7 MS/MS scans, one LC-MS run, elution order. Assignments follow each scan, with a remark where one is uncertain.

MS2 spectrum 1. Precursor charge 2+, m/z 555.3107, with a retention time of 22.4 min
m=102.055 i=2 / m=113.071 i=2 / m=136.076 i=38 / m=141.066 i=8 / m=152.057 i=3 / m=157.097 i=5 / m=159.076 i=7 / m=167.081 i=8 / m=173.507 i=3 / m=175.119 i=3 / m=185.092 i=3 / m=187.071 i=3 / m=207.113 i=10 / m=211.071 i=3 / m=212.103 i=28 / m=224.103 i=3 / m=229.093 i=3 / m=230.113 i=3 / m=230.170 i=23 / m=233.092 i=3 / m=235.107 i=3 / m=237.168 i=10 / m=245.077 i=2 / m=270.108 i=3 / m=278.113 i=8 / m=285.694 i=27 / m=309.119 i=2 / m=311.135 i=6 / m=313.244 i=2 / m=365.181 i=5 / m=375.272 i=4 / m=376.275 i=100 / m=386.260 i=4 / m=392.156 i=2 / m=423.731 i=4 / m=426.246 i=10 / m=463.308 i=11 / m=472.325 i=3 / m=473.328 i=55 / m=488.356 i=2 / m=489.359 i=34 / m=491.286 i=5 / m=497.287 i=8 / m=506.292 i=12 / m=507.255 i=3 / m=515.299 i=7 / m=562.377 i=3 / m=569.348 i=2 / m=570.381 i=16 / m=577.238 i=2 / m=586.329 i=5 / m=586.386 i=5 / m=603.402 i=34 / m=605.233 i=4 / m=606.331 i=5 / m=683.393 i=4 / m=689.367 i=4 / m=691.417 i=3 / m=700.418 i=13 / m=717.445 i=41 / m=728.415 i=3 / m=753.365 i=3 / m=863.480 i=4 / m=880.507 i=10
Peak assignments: y1 +K[TMT6plex] 376.275 | y2 +L 489.359 | y3 +N 603.402 | y4 +N 717.445 | y5 +Y 880.507 | b2 +AS 159.076 | b3 +A 230.113 | y4-17 700.418 | y5-17 863.480 | b2-18 141.066 | b3-18 212.103 | int(AY-28) 207.113 | int(NN) 229.093 | int(AY) 235.107 | int(YN) 278.113 | int(YNN) 392.156 | immonium Y 136.076 | whole tag 230.170
Peptide call: ASAYNNLK[TMT6plex], 0.99
Formula: C46[13C]4H81N12[15N]O15
Share of listed intensity explained: 56%
Bond coverage: 6 of 7
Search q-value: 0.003
Taxon: Homo sapiens

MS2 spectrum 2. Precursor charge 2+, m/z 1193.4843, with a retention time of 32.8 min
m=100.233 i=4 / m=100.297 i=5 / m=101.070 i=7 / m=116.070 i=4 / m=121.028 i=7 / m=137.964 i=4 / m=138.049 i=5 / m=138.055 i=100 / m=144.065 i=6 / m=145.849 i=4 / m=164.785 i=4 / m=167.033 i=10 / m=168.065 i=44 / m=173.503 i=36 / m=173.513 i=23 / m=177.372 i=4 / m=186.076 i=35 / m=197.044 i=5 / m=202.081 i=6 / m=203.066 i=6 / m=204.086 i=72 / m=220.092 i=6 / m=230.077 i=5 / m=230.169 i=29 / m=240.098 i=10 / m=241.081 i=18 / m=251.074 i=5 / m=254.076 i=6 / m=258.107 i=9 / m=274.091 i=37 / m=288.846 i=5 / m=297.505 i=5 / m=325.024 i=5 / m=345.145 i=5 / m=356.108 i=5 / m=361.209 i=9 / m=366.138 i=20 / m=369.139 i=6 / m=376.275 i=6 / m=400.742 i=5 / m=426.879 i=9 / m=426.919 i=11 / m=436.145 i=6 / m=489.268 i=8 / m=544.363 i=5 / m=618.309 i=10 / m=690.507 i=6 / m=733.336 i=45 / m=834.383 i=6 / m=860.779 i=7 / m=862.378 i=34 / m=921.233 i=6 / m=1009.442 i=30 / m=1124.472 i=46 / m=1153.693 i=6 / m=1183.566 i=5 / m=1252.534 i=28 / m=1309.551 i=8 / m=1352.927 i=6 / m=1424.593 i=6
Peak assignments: y2 +SN 220.092 | b1 +[TMT6plex]-M 361.209 | b2 +Q 489.268 | b3 +E 618.309 | b4 +D 733.336 | b5 +E 862.378 | b6 +F 1009.442 | b7 +D 1124.472 | b8 +Q 1252.534 | b9 +G 1309.551 | y2-18 202.081 | y2-17 203.066 | a5 834.383 | immonium Q 101.070 | whole tag 230.169
Peptide call: [TMT6plex]-MQEDEFDQGNQEQEDNSN, 0.99
Formula: C91[13C]4H141N26[15N]O43S
Share of listed intensity explained: 32%
Bond coverage: 10 of 17
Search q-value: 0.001
Taxon: Homo sapiens

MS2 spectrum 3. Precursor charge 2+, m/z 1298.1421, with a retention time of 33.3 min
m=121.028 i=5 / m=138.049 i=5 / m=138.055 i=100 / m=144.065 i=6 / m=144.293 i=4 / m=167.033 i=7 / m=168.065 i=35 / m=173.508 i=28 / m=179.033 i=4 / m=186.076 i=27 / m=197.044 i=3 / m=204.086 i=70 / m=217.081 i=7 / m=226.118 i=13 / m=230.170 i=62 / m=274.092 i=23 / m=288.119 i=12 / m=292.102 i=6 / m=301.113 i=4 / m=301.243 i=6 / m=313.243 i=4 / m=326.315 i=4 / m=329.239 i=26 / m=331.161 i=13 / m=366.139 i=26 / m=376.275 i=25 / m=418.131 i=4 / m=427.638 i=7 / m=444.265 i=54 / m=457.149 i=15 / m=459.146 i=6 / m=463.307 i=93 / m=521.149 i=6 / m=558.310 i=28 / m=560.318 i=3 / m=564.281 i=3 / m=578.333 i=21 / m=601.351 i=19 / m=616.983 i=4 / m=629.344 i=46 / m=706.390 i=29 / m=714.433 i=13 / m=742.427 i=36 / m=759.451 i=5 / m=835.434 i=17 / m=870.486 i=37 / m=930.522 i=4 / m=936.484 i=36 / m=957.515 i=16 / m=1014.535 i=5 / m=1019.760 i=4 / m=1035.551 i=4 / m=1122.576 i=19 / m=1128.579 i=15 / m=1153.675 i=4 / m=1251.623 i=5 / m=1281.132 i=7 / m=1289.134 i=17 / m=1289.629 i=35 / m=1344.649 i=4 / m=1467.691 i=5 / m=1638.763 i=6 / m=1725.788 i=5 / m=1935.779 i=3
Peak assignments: y1 +K[TMT6plex] 376.275 | y2 +S 463.307 | y3 +D 578.333 | y4 +Q 706.390 | y5 +E 835.434 | y6 +T 936.484 | y7 +V 1035.551 | y8 +S 1122.576 | y9 +E 1251.623 | y11 +SQ[Deamidated] 1467.691 | y13 +GN 1638.763 | y14 +S 1725.788 | b1 +[TMT6plex]-V 329.239 | b2 +D 444.265 | b3 +N 558.310 | b4 +A 629.344 | b5 +L 742.427 | b6 +Q 870.486 | b7 +S 957.515 | b8 +G 1014.535 | b9 +N 1128.579 | b11 +SQ[Deamidated] 1344.649 | y3-18 560.318 | a1 301.243 | a4 601.351 | a5 714.433 | p-18(2+) 1289.134 | p-17(2+) 1289.629 | int(SQ[Deamidated]) 217.081 | int(DNA) 301.113 | whole tag 230.170
Peptide call: [TMT6plex]-VDNALQSGNSQ[Deamidated]ESVTEQDSK[TMT6plex], 0.98
Formula: C100[13C]8H177N27[15N]2O44
Share of listed intensity explained: 60%
Bond coverage: 18 of 19
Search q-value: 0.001

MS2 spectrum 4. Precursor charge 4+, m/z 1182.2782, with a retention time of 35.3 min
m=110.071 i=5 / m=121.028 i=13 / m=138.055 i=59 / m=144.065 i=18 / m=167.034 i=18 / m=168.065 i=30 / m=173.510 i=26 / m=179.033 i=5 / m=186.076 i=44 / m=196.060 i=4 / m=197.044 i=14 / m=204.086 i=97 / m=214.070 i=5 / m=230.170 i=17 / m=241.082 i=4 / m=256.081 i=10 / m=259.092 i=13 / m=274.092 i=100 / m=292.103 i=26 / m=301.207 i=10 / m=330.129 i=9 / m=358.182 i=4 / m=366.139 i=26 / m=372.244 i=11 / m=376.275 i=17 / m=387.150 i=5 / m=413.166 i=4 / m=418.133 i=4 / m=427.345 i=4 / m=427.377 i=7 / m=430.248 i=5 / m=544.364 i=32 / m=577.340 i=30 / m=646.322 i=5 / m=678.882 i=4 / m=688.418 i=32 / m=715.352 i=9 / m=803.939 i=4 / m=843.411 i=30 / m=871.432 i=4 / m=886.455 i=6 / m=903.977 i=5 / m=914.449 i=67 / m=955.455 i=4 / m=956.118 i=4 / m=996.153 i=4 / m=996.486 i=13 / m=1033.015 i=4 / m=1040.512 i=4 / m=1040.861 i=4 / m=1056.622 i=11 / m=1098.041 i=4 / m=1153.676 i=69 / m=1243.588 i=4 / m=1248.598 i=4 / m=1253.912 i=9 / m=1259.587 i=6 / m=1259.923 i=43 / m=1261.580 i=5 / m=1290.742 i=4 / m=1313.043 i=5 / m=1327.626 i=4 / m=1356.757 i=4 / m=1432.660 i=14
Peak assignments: nothing assigned
Peptide call: none found

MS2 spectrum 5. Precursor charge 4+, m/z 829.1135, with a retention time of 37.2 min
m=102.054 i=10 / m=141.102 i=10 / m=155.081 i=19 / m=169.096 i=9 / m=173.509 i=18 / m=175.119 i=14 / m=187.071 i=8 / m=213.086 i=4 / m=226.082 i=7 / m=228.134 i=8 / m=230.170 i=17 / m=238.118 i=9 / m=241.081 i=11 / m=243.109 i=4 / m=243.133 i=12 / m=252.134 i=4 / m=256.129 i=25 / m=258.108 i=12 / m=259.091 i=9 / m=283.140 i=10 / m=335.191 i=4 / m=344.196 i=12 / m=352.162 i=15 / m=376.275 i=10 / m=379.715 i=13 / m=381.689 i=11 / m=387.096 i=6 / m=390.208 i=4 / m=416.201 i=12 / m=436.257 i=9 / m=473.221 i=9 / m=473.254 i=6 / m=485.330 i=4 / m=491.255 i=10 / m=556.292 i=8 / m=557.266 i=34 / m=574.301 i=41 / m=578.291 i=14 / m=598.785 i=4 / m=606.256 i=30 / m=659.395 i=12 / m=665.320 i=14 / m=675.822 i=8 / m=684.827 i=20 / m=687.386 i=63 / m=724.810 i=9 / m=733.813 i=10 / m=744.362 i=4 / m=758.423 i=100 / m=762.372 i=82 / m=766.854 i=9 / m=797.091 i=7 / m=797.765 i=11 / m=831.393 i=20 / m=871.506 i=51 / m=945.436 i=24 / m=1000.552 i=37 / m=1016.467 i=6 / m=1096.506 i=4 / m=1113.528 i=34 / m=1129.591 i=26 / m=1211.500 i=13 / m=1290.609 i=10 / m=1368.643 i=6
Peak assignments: y1 +R 175.119 | y3 +SQ 390.208 | y4 +T 491.255 | y5 +S 578.291 | y6 +S 665.320 | y7 +P 762.372 | y7(2+) 381.689 | y11 1211.500 | y11(2+) 606.256 | y14(2+) +PGT 733.813 | b2 +[TMT6plex]-DQ 473.254 | b3 +T 574.301 | b4 +I 687.386 | b5 +A 758.423 | b6 +L 871.506 | b7 +E 1000.552 | b8 +E 1129.591 | y7-18 744.362 | y8-98 831.393 | y8-98(2+) 416.201 | y9-98 945.436 | y9-98(2+) 473.221 | y10-98 1016.467 | y11-98 1113.528 | y14-98 1368.643 | y14-98(2+) 684.827 | y14-18(2+) 724.810 | b3-18 556.292 | a4 659.395 | int(PA-28) 141.102 | int(PG) 155.081 | int(PA) 169.096 | int(EG) 187.071 | int(PGT-18) 238.118 | int(EE-18) 241.081 | int(LE) 243.133 | int(PGT) 256.129 | int(QE) 258.108 | int(EE) 259.091 | int(PAN) 283.140 | immonium E 102.054 | whole tag 230.170
Peptide call: [TMT6plex]-DQTIALEEC[Carbamidomethyl]N[Deamidated]QEGEPGTPANS[Phospho]PSSTSQR, 0.70 / [TMT6plex]-DQTIALEEC[Carbamidomethyl]NQ[Deamidated]EGEPGTPANS[Phospho]PSSTSQR, 0.20
Taxon: Homo sapiens

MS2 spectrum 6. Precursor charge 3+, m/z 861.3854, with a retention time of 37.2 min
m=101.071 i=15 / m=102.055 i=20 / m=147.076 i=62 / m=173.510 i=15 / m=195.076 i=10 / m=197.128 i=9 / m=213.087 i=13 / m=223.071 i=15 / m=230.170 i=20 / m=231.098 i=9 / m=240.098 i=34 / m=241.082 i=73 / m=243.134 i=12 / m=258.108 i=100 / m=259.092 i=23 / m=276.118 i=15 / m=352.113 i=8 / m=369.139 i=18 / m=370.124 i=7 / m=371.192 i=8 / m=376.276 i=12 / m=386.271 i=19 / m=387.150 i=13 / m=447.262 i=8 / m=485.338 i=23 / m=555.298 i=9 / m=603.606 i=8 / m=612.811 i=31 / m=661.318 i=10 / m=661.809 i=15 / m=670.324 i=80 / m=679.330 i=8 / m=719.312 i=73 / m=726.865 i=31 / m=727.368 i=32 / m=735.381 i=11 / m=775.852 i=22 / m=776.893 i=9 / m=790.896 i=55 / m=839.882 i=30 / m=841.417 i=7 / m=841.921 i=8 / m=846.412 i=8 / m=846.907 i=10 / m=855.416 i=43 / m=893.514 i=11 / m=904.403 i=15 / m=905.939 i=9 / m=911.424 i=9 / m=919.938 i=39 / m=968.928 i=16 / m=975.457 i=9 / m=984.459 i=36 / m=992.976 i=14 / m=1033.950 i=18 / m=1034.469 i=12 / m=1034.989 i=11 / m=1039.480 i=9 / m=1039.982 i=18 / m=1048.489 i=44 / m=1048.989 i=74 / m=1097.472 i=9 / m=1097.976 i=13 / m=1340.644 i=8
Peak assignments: y1 +Q 147.076 | y2 +E 276.118 | b1 +[TMT6plex]-R 386.271 | b2 +V 485.338 | b11(2+) 719.312 | b12(2+) +L 775.852 | b13(2+) +Q 839.882 | b15(2+) +EE 968.928 | b17(2+) +EQ 1097.472 | y2-18 258.108 | y2-17 259.092 | y3-18 371.192 | b7-98 893.514 | b7-98(2+) 447.262 | b9-98(2+) 555.298 | b10-98(2+) 612.811 | b11-98(2+) 670.324 | b12-98(2+) 726.865 | b13-98(2+) 790.896 | b14-98(2+) 855.416 | b15-98(2+) 919.938 | b16-98(2+) 984.459 | b17-98(2+) 1048.489 | int(VP) 197.128 | int(IE) 243.134 | int(QEE-18) 369.139 | int(QEE) 387.150 | immonium Q 101.071 | immonium E 102.055 | whole tag 230.170 | b12-98(2+) M+1 727.368 | b17-98(2+) M+1 1048.989 | b17(2+) M+1 1097.976
Peptide call: [TMT6plex]-RVPGQGS[Phospho]SEDDLQEEEQIEQ, 0.90 / [TMT6plex]-RVPGQGSS[Phospho]EDDLQEEEQIEQ, 0.10
Localization is not certain.
Formula: C99[13C]4H166N28[15N]O46P
Share of listed intensity explained: 70%
Bond coverage: 9 of 19
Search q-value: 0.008
Taxon: Homo sapiens

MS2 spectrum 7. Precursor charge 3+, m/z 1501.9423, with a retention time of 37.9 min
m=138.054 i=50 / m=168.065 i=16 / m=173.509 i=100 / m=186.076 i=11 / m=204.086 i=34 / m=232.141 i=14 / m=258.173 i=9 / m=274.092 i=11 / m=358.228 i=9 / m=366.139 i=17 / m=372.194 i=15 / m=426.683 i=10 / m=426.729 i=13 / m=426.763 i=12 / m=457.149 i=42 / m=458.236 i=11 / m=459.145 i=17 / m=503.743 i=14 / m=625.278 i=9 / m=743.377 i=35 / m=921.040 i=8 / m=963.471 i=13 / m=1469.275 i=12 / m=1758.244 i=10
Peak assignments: y2 +GR 232.141 | y4 +PE 458.236 | y6 +ER 743.377 | y6(2+) 372.194 | y10(2+) 625.278 | b1 +[TMT6plex]-Q 358.228 | b6 963.471
Peptide call: [TMT6plex]-QVNYNDAAQEDQDNQS[Phospho]EYSVGSEEEDEDFDERPEGR at M+1, 0.20 / [TMT6plex]-QVNYNDAAQEDQDNQSEYSVGS[Phospho]EEEDEDFDERPEGR at M+1, 0.20 / [TMT6plex]-QVNYNDAAQEDQDNQSEYS[Phospho]VGSEEEDEDFDERPEGR at M+1, 0.20
Localization is not certain.

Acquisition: Sample species: Homo sapiens. Sample conditions: material: pituitary tumour tissue; clinical group: non-functioning pituitary tumour; extract: TiO2 phosphopeptide enrichment; tmt channels: non-invasive/non-recurrent (126), invasive (127, 129), recurrent (130); fraction: bRPLC fraction 11. Proteins were digested with trypsin. Instrument used: LTQ Orbitrap. Fragmentation used: HCD.